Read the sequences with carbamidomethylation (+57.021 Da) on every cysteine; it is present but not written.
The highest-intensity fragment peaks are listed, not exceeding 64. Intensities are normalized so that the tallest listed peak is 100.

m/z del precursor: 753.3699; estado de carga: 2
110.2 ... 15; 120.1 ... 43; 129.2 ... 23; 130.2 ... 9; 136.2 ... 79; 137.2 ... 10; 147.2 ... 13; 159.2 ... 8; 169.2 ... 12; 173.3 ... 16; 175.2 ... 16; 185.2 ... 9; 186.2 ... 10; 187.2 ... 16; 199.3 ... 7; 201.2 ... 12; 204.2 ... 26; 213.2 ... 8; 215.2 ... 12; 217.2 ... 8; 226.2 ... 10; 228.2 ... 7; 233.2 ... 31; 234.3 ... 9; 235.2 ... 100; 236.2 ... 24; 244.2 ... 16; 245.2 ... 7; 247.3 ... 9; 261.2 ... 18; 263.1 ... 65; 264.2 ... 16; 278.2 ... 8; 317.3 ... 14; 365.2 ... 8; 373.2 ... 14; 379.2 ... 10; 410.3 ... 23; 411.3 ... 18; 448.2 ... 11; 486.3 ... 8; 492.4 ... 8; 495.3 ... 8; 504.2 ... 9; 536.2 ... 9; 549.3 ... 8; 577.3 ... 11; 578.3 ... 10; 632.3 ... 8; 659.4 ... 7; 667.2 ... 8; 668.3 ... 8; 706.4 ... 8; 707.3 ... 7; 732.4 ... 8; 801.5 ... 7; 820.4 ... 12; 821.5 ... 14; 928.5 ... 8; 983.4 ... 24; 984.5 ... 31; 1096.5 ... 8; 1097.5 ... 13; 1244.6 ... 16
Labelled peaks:
147.2: y1
204.2: y2
317.3: y3
448.2: y4
577.3: y5
706.4: y6
820.4: y7
983.4: y8
492.4: y8^2
1096.5: y9
263.1: b2
410.3: b3
129.2: y1-18
186.2: y2-18
187.2: y2-17
235.2: a2
495.3: a4
120.1: imm. F
Candidate sequences:
1) YVFLYNEEMIGK [confident]
Elemental formula: C71H104N14O20S
Precursor error: -1.3 ppm
Explained intensity: 41%
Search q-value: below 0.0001
Protein match: Uncharacterized protein (SPN3US_0099, G5DEJ2)
Species: Salmonella phage
Measured neutral mass: 1504.725 Da
Order not fixed by the main ion series: Y1-V2

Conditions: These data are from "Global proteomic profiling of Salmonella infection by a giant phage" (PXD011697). Sampled organism(s): Salmonella phage SPN3US. Sample details: material: cells; medium: M9CA medium with glucose. The proteins were cleaved with trypsin. Note that the instrument was Orbitrap Fusion Lumos. MS2 resolution: low (0.5 m/z tolerance).